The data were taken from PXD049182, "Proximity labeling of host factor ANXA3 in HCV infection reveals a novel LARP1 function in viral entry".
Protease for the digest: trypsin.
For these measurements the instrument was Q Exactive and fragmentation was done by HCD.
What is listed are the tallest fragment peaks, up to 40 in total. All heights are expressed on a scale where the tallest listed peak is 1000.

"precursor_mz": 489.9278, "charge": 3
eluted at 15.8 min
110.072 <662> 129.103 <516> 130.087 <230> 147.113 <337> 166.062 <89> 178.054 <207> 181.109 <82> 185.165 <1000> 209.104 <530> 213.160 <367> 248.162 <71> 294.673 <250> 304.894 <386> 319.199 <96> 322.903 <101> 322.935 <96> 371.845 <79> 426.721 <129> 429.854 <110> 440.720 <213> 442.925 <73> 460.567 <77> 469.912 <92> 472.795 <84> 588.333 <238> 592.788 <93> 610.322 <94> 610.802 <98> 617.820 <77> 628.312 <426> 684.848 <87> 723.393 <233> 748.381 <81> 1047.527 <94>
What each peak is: y1 +K (147.113), y2 +T (248.162), y3 +A (319.199), y6 +PTA (588.333), y6^2 (294.673), y10 (1047.527), y11^2 +H (592.788), y12^2 +A (628.312), y13^2 +I (684.848), b2 +VI (213.160), b8^2 (440.720), b12^2 (610.802), y1-18 (129.103), y1-17 (130.087), a2 (185.165), internal AH-28 (181.109), internal AH (209.104), immonium H (110.072)
Proposed sequence: VIAHGKDHPTAATK and a sodium ion in place of a proton (+21.982 Da), position not fixed by the fragments (90%)
Protein: Pyruvate carboxylase, mitochondrial (PC, P11498)